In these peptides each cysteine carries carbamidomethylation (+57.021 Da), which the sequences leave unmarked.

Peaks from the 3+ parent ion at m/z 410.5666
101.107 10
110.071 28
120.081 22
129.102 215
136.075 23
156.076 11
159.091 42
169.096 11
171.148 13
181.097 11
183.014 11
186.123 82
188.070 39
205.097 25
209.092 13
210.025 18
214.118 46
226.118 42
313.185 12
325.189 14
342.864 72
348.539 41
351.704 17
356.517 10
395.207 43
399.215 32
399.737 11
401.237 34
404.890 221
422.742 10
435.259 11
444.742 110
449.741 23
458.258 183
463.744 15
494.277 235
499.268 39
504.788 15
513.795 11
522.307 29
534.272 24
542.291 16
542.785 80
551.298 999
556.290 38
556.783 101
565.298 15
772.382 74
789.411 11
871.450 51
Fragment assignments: 101.107 = a1, 159.091 = imm(W), 186.123 = NV-28 internal, 205.097 = y1, 214.118 = NV internal, 226.118 = b2-17, 313.185 = NVV internal, 325.189 = b3-17, 395.207 = y7^2+, 404.890 = p-17^3+, 444.742 = y8^2+, 494.277 = y9^2+, 504.788 = b10-17^2+, 542.291 = y10-18^2+, 542.785 = y10-17^2+, 551.298 = y10^2+, 772.382 = y7-17, 789.411 = y7, 871.450 = y8-17
Top hit: KNVVGGRRSAW
Confidence: 0.99
PTMs: none | Molecular formula: C53H88N20O14 | Explained intensity: 65% | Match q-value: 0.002

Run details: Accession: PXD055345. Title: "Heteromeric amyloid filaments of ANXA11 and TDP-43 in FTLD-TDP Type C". The sample was obtained from Homo sapiens. Sample conditions: material: prefrontal cortex, sarkosyl-insoluble filament extract; clinical group: FTLD-TDP type C; extract: sarkosyl-insoluble, chymotrypsin digest; fraction: 1. Digested with chymotrypsin. Tandem mass spectra were obtained on Q Exactive Plus by means of HCD fragmentation.